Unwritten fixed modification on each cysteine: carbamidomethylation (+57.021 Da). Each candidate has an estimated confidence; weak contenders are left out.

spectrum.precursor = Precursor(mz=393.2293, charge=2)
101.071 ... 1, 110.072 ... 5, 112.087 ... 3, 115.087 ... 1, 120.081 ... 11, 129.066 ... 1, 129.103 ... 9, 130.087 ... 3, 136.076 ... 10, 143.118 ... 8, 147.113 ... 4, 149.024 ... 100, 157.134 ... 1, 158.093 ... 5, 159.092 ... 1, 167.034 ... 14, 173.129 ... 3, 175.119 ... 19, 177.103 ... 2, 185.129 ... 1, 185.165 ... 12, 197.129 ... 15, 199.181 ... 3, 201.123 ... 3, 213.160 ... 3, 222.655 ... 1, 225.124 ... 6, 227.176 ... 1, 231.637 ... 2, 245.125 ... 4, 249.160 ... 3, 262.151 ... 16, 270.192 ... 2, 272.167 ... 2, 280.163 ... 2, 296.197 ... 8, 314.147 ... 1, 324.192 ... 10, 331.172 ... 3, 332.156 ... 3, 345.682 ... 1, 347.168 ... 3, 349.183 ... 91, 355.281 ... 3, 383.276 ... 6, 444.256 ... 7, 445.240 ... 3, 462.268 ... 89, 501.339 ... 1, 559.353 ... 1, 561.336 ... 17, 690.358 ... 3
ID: (-17.03)-QLVLSSR
How sure: confident
Next best: none
Molecular formula: C34H60N10O11
Calculated monoisotopic mass: 784.4443 Da
Matched intensity: 61%
Bonds covered: 5 of 6
Peak annotations: immonium Q = 101.071; immonium R-NH3 = 112.087; y1-NH3 = 158.093; internal LS-CO = 173.129; y1 = 175.119; internal LV-CO = 185.165; a2 = 197.129; internal LS = 201.123; internal LV = 213.160; b2 = 225.124; y4(2+) = 231.637; y2-NH3 = 245.125; y2 = 262.151; y5-H2O(2+) = 272.167; a3 = 296.197; b3 = 324.192; y3-H2O = 331.172; y3-NH3 = 332.156; y3 = 349.183; y4-H2O = 444.256; y4-NH3 = 445.240; y4 = 462.268; y5 = 561.336

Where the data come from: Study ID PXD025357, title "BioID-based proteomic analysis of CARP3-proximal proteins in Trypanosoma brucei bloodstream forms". Sample origin: Trypanosoma brucei. The sample: material: cells; time: bloodstream form. Peptides were produced with trypsin as the protease. Note that the instrument was Q Exactive. Note that fragments of known charge are reported as if singly charged.